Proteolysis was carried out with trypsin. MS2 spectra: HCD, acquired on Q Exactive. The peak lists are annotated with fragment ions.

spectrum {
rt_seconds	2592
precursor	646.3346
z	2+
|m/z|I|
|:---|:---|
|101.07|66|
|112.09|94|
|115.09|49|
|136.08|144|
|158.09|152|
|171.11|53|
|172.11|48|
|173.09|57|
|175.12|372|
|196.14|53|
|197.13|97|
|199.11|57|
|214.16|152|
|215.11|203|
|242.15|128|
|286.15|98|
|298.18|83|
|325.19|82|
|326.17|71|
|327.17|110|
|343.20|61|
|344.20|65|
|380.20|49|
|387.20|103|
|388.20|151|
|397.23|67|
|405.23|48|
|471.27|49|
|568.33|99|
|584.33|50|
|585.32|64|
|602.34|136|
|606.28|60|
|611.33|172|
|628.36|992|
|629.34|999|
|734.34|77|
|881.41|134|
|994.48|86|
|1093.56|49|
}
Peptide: no peptide assigned
Neutral mass: 1290.655 Da